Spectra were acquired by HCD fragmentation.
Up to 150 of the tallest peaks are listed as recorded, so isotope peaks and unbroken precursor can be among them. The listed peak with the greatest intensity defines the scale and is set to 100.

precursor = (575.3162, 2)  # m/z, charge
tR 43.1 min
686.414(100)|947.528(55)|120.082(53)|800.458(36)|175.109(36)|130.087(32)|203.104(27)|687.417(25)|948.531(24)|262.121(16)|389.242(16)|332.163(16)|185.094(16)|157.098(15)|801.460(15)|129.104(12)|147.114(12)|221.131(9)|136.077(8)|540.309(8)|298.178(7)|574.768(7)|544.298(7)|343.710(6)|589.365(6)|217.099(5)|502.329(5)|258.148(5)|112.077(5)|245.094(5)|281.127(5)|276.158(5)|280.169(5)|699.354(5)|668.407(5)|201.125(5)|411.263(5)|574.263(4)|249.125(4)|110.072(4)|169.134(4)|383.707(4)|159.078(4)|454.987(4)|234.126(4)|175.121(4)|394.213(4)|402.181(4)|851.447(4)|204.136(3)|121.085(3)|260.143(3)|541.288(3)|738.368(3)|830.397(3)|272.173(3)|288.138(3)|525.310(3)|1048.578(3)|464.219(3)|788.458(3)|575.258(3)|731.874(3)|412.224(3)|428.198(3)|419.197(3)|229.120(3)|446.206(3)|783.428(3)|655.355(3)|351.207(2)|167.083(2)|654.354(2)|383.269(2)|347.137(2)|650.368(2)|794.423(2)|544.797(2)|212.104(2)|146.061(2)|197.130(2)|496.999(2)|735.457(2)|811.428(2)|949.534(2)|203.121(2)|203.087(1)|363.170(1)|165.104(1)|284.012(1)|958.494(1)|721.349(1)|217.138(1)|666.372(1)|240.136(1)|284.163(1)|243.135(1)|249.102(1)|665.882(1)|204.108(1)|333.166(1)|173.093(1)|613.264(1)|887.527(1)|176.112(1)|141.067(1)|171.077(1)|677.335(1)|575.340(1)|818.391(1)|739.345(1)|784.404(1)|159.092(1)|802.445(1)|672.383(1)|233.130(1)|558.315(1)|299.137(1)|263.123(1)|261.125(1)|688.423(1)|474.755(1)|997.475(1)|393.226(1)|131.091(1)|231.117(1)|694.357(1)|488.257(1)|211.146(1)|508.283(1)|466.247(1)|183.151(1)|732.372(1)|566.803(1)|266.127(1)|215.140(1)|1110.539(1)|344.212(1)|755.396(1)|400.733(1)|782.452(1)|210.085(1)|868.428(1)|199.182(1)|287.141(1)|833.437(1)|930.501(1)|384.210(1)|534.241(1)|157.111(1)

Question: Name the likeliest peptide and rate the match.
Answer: TTFNPSILEK [secure, 99%]

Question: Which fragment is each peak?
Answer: [(147.114, "y1"), (276.158, "y2"), (389.242, "y3"), (502.329, "y4"), (589.365, "y5"), (686.414, "y6"), (343.710, "y6^2"), (800.458, "y7"), (400.733, "y7^2"), (947.528, "y8"), (1048.578, "y9"), (203.104, "b2"), (464.219, "b4"), (129.104, "y1-H2O"), (130.087, "y1-NH3"), (258.148, "y2-H2O"), (668.407, "y6-H2O"), (782.452, "y7-H2O"), (783.428, "y7-NH3"), (930.501, "y8-NH3"), (185.094, "b2-H2O"), (332.163, "b3-H2O"), (446.206, "b4-H2O"), (175.109, "a2"), (566.803, "p-NH3^2"), (201.125, "int. SI"), (212.104, "int. NP"), (215.140, "int. LE-CO"), (221.131, "int. TF-CO"), (234.126, "int. FN-CO"), (243.135, "int. LE"), (249.125, "int. TF"), (262.121, "int. FN"), (280.169, "int. PSI-H2O"), (281.127, "int. NPS-H2O"), (298.178, "int. PSI"), (299.137, "int. NPS"), (363.170, "int. TFN"), (411.263, "int. PSIL"), (412.224, "int. NPSI"), (540.309, "int. PSILE"), (120.082, "immonium F"), (121.085, "immonium F M+1"), (131.091, "y1-NH3 M+1"), (176.112, "a2 M+1"), (204.108, "b2 M+1"), (263.123, "int. FN M+1"), (333.166, "b3-H2O M+1"), (344.212, "y6^2 M+1"), (687.417, "y6 M+1"), (688.423, "y6 M+2"), (801.460, "y7 M+1"), (948.531, "y8 M+1"), (949.534, "y8 M+2")]